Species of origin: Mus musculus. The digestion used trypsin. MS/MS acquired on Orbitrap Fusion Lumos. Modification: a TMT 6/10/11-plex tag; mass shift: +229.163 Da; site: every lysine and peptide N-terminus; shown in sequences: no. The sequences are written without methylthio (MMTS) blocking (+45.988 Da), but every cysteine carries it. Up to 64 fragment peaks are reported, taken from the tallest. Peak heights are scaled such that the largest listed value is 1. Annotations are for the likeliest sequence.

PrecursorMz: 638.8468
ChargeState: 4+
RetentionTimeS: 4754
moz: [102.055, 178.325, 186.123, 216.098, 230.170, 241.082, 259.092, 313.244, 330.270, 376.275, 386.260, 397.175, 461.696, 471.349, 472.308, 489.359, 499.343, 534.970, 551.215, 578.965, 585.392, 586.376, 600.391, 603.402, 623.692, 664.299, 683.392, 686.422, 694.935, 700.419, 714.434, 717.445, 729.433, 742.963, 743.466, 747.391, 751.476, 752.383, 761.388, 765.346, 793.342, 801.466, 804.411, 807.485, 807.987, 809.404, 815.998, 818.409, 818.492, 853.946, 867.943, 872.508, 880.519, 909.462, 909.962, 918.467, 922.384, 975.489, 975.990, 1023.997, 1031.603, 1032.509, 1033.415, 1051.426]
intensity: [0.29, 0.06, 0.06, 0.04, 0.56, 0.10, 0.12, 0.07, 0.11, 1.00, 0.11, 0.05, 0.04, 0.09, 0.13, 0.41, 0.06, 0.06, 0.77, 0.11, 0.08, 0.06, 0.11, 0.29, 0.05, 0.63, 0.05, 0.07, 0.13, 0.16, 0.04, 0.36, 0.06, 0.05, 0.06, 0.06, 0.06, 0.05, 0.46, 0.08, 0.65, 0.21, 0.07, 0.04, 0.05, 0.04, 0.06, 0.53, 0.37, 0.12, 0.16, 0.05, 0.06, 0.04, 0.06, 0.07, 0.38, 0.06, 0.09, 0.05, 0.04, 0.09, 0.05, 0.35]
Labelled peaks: 376.275: y1+; 489.359: y2+; 603.402: y3+; 717.445: y4+; 818.492: y5+; 1031.603: y7+; 694.935: y8++; 751.476: y9++; 815.998: y10++; 880.519: y11++; 551.215: b3+; 664.299: b4+; 793.342: b5+; 922.384: b6+; 1051.426: b7+; 761.388: b9++; 818.409: b10++; 867.943: b11++; 918.467: b12++; 975.489: b13++; 1032.509: b14++; 471.349: y2-H2O+; 585.392: y3-H2O+; 586.376: y3-NH3+; 700.419: y4-NH3+; 801.466: y5-NH3+; 686.422: y8-NH3++; 742.963: y9-NH3++; 807.485: y10-NH3++; 1033.415: b7-H2O+; 752.383: b9-H2O++; 809.404: b10-H2O++; 909.462: b12-H2O++; 909.962: b12-NH3++; 1023.997: b14-NH3++; 765.346: a5+; 216.098: int(TN); 241.082: int(EE-H2O); 259.092: int(EE); 472.308: int(KN); 600.391: int(ELK); 714.434: int(ELKN); 729.433: int(EELK); 102.055: imm(E); 230.170: whole tag; 743.466: y9-NH3++ isotope; 807.987: y10-NH3++ isotope; 975.990: b13++ isotope
Assignment: CGDLEEELKNVTNNLK - 0.99
Elemental formula: C100[13C]12H189N24[15N]3O35S2
Calculated mass: 2551.3594 Da
Error: -0.5 ppm
Matched intensity: 90%
Backbone bonds with an ion: 13 of 15
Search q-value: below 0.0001
Order taken from the database: C1-D3